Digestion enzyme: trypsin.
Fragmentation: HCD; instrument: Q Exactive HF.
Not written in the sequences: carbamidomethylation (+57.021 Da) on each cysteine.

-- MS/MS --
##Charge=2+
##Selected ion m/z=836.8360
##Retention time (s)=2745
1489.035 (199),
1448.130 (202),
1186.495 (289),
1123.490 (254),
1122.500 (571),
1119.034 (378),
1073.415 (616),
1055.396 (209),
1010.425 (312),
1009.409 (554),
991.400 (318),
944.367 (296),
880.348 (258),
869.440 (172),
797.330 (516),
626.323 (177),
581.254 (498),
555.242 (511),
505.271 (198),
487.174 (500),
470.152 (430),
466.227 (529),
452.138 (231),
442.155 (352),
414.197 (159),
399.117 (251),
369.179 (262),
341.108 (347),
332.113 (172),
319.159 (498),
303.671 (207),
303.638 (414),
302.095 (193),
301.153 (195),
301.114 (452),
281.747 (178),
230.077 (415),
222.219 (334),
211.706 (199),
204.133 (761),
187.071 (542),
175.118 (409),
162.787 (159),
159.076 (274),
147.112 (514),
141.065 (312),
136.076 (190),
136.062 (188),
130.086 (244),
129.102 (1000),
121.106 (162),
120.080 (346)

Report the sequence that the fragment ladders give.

From precursor m/z 836.8360 and charge 2+, the neutral mass comes to 1671.657 Da.

Stepping through the y ions from the C-terminus, beginning from water plus a proton (19.018):
y1 147.112: +128.094 = K
y2 204.133: +57.021 = G
y3 319.159: +115.026 = D
y4 466.227: +147.068 = F
y5 581.254: +115.027 = D
y7 797.330: +216.076 = a gap that fits D + T, or E + S (order open)
y8 944.367: +147.037 = M(+15.99)
y9 1073.415: +129.048 = E
y10 1186.495: +113.080 = L/I
Subtracting the last y ion from MH+: 486.17 = a gap, left open

The b ions, taken from the N-terminus, build up from a proton (1.007):
b? 187.071: +186.064 = a gap that fits W, or A + D, or E + G (order open)
b? 302.095: +115.024 = D
b? 487.174: +185.079 = a gap that fits A + N, or G + Q (order open)

So far the sequence reads {186.064}D{185.079}LEM[+15.9949]{216.076}DFDGK, with masses in place of the unread parts. L stands for leucine or isoleucine, which have the same mass.

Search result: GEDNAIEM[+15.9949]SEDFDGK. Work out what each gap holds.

GE weighs 186.064, for the gap of 186.064.
NA weighs 185.080, for the gap of 185.079.
SE weighs 216.075, for the gap of 216.076.
Its calculated mass is 1671.657 Da, and the precursor gives 1671.657.

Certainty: 0.99
Fragment annotation: 120.080 (imm. F) | 129.102 (y1-H2O) | 130.086 (y1-NH3) | 147.112 (y1) | 159.076 (a2) | 187.071 (b2) | 204.133 (y2) | 230.077 (internal-DN) | 301.114 (internal-DNA) | 301.153 (y3-H2O) | 302.095 (b3) | 319.159 (y3) | 399.117 (b4-NH3) | 414.197 (internal-DNAI) | 466.227 (y4) | 470.152 (b5-NH3) | 487.174 (b5) | 581.254 (y5) | 797.330 (y7) | 944.367 (y8) | 1009.409 (y9-CH4SO) | 1055.396 (y9-H2O) | 1073.415 (y9) | 1186.495 (y10)